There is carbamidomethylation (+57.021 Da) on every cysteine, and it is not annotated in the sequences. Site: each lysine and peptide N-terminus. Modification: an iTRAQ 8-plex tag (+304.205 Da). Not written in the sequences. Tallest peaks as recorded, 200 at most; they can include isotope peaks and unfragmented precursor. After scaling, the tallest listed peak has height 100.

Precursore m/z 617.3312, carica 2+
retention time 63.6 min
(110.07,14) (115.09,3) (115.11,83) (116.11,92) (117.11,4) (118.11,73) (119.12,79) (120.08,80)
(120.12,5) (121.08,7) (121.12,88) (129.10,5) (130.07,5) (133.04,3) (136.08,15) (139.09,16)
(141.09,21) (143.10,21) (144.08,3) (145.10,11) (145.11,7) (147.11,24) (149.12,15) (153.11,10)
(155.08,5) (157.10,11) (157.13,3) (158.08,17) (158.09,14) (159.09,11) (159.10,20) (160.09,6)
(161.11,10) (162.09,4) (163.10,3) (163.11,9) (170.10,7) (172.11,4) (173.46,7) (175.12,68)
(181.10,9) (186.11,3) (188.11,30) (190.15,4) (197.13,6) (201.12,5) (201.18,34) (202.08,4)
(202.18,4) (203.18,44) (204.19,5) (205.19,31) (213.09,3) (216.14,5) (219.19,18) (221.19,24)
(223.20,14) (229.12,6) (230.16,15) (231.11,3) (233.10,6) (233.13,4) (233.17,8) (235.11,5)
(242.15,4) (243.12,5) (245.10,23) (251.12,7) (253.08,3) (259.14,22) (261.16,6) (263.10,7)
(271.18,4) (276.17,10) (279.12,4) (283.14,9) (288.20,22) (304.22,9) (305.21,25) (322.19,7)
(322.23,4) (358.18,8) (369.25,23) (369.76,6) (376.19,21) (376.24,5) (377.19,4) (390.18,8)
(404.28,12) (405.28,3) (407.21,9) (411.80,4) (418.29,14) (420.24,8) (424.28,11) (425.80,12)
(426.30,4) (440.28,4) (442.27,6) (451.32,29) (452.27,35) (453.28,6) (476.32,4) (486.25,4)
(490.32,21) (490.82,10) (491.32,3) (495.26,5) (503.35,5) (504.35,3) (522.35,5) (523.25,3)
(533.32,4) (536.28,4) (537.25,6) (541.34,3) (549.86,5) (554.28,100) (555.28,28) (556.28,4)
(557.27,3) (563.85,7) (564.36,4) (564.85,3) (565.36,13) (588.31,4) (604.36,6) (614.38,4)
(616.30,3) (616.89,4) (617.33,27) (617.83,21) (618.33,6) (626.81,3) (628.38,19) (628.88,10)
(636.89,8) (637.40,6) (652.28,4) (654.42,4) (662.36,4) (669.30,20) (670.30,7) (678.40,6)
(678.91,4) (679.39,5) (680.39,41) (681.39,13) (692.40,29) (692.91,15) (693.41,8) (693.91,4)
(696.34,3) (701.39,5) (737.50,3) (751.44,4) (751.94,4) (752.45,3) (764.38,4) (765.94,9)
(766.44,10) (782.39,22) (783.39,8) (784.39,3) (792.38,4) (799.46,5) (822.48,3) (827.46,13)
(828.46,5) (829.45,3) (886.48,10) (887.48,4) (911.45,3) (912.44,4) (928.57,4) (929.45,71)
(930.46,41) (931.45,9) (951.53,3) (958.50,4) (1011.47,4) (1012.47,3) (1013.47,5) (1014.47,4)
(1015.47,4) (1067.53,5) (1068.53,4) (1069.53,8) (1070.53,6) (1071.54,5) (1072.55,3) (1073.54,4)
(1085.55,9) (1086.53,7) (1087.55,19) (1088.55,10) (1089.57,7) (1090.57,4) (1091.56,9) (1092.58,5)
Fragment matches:
175.12  y1
276.17  y2
407.21  y3
554.28  y4
669.30  y5
782.39  y6
452.27  b1
565.36  b2
680.39  b3
827.46  b4
958.50  b5
158.09  y1-17
259.14  y2-17
390.18  y3-17
537.25  y4-17
652.28  y5-17
764.38  y6-18
424.28  a1
799.46  a4
617.33  precursor^2
376.19  int. IDF
115.11  reporter ion
116.11  reporter ion
117.11  reporter ion
118.11  reporter ion
119.12  reporter ion
120.12  reporter ion
121.12  reporter ion
377.19  int. IDF M+1
453.28  b1 M+1
555.28  y4 M+1
556.28  y4 M+2
617.83  precursor^2 M+1
618.33  precursor^2 M+2
670.30  y5 M+1
681.39  b3 M+1
783.39  y6 M+1
784.39  y6 M+2
828.46  b4 M+1
Candidate: FIDFMTR
Estimated probability: 99%
Not ruled out: n/a
Mods: only the fixed ones
Formula: C50[13C]7H88N13[15N]O14S
Cleavages seen: 6 of 6
Peptide ends: one end was not made by the enzyme

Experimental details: This one is from Sus scrofa domesticus. Sample conditions: run type: fraction series; strain: Duroc x Landrace x Large White crossbred; material: longissimus dorsi skeletal muscle; multiplexed diets: control (1.31% lysine), lysine deficiency (0.83% lysine), lysine rescue, pooled reference; fraction: 12. Digestion protease: trypsin. Setup: Orbitrap Fusion, HCD.